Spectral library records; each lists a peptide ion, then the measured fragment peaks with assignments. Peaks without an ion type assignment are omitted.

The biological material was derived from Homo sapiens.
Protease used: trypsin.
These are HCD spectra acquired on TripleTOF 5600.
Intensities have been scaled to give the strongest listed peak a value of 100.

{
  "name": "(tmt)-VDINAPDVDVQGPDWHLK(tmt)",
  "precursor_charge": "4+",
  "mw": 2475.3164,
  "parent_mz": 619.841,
  "masses": [110.071,159.091,185.092,213.087,230.170,313.714,376.277,427.184,444.267,489.362,541.308,557.353,596.824,626.422,643.401,671.397,714.435,742.434,954.514],
  "heights": [29,24,10,30,100,10,75,20,54,48,12,29,16,26,17,68,15,26,10],
  "annotation": ["immonium H","immonium W","int PD-CO","int PD","intact tag","y3²⁺","y1","int PDVD","b2","y2","y7²⁺","b3","y8-NH3²⁺","y3","a4","b4","a5","b5","b7"]
}
Reliability: high

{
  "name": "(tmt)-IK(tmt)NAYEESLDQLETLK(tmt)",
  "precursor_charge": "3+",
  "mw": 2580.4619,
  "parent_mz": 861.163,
  "masses": [136.076,230.171,315.261,343.256,376.277,407.783,443.301,489.362,524.832,589.355,590.408,653.875,688.386,697.385,719.451,811.445],
  "heights": [9,100,6,5,27,7,11,11,8,15,9,13,5,10,8,8],
  "annotation": ["immonium Y","intact tag","a1","b1","y1","b3²⁺","b4²⁺","y2","b5²⁺","b6²⁺","y3","b7²⁺","b8-H2O²⁺","b8²⁺","y4","b10²⁺"]
}
Reliability: very high

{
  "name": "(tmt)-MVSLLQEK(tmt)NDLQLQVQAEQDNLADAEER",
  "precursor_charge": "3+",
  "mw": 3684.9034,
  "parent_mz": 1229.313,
  "masses": [158.092,175.119,228.134,230.170,242.150,304.162,333.216,361.211,432.286,460.280,504.243,547.313,619.271,632.400,642.379,660.395,690.305,773.478,808.956,809.461,900.414,917.434,929.533,930.038,1160.510],
  "heights": [10,34,7,100,8,37,26,46,11,27,60,26,8,13,9,21,7,21,25,33,8,27,12,19,8],
  "annotation": ["y1-NH3","y1","int QV","intact tag","int LQ","y2","a1","b1","a2","b2","y4","b3","y5","a4","b4-H2O","b4","y6","b5","b10²⁺","b10²⁺ 13C","y8-NH3","y8","b12²⁺","b12²⁺ 13C","y10"]
}
Reliability: very high

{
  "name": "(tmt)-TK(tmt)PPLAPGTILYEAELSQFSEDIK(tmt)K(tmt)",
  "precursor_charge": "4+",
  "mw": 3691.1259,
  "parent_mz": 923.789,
  "masses": [120.080,136.075,155.081,201.087,230.170,238.119,256.129,293.114,344.744,364.151,369.214,376.277,393.271,423.816,498.340,533.858,610.894,652.413,660.483,661.421,688.481,717.960,733.536,774.505,846.625,995.671,1066.708,1177.724],
  "heights": [13,25,12,8,100,13,18,9,9,9,8,25,7,13,32,40,17,16,7,21,28,13,10,8,15,13,22,10],
  "annotation": ["immonium F","immonium Y","int PG","int EA","intact tag","int PGT-H2O","int PGT","int YE","b2²⁺","int YEA","int PGTI","y1","b3²⁺","y3²⁺","b5²⁺","b6²⁺","b8²⁺","b9-H2O²⁺","a2","b9²⁺","b2","b10²⁺","y2","b11²⁺","y3","b5","b6","y6"]
}
Reliability: very high

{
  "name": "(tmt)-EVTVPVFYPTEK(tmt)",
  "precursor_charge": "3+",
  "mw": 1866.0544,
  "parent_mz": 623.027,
  "masses": [120.081,136.076,169.134,171.113,197.129,199.108,230.171,352.213,359.214,376.277,430.287,458.282,487.308,505.320,531.336,541.319,559.329,606.366,630.402,640.386,658.398,703.418,755.448,826.522,854.517,866.480,1001.584],
  "heights": [53,58,13,6,12,5,68,9,16,50,9,19,7,28,5,21,57,37,14,20,100,59,11,9,30,6,5],
  "annotation": ["immonium F","immonium Y","int VP-CO","int PT-CO","int VP","int PT","intact tag","y4²⁺","b1","y1","a2","b2","y2-H2O","y2","a3","b3-H2O","b3","y3","a4","b4-H2O","b4","y4","b5","a6","b6","y5","b7"]
}
Reliability: very high